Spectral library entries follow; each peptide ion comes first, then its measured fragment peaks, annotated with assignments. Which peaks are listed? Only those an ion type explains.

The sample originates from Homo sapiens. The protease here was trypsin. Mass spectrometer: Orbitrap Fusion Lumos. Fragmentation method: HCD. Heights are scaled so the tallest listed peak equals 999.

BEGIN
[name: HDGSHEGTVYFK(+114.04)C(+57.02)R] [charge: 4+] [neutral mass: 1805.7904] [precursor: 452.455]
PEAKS
(175.12, 243) "y1"
(253.09, 202) "b2"
(332.13, 419) "b6^2+"
(335.15, 922) "y2"
(402.16, 999) "b8-18^2+"
(411.16, 837) "b8^2+"
(460.70, 367) "b9^2+"
(577.29, 568) "y3"
(724.36, 450) "y4"
END
Confidence: confident, 99%

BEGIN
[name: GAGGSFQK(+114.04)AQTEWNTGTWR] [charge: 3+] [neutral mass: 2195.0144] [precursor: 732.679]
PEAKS
(159.09, 228) "imm(W)"
(175.12, 89) "y1"
(231.10, 61) "int(TE)"
(312.13, 64) "b5-18"
(314.18, 57) "int(K(+114.04)A)"
(361.20, 62) "y2"
(442.24, 71) "int(QK(+114.04)A)"
(459.20, 79) "b6-18"
(462.25, 70) "y3"
(519.27, 342) "y4"
(620.31, 391) "y5"
(630.79, 73) "y10-18^2+"
(716.35, 57) "y6-18"
(734.36, 750) "y6"
(796.38, 94) "y12^2+"
(847.41, 133) "b8"
(851.41, 66) "y13-18^2+"
(851.91, 108) "y13-17^2+"
(902.43, 65) "y7-18"
(903.41, 128) "y7-17"
(918.44, 214) "b9"
(920.44, 999) "y7"
(1032.46, 72) "y8-17"
(1034.48, 57) "y17^2+"
(1046.50, 83) "b10"
(1049.48, 431) "y8"
(1150.52, 597) "y9"
(1260.57, 72) "y10-18"
(1261.56, 75) "y10-17"
(1276.59, 108) "b12"
(1278.58, 198) "y10"
(1349.62, 181) "y11"
END
Confidence: confident, 99%

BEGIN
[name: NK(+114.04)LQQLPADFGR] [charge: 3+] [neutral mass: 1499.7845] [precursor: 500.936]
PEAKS
(175.12, 50) "y1"
(232.14, 29) "y2"
(242.15, 42) "int(LQ)"
(284.12, 37) "int(PAD)"
(299.67, 63) "b4^2+"
(331.67, 168) "y6^2+"
(355.19, 26) "b5-17^2+"
(357.19, 75) "b2"
(363.70, 29) "b5^2+"
(379.21, 247) "y3"
(470.27, 63) "b3"
(494.24, 79) "y4"
(565.27, 133) "y5"
(581.30, 43) "b4-17"
(598.33, 84) "b4"
(645.30, 36) "y6-17"
(662.32, 999) "y6"
(708.38, 36) "b5-18"
(709.36, 91) "b5-17"
(726.39, 184) "b5"
(775.40, 26) "y7"
(839.47, 34) "b6"
END
Confidence: confident, 99%

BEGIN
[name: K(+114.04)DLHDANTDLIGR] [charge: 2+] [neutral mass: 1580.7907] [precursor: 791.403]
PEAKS
(232.14, 288) "y2"
(458.31, 334) "y4"
(556.28, 330) "y10^2+"
(608.31, 182) "b4"
(612.82, 240) "y11^2+"
(670.33, 242) "y12^2+"
(782.40, 673) "precursor-18^2+"
(859.46, 626) "y8"
(974.48, 999) "y9"
(1111.55, 732) "y10"
(1224.64, 271) "y11"
END
Confidence: confident, 99%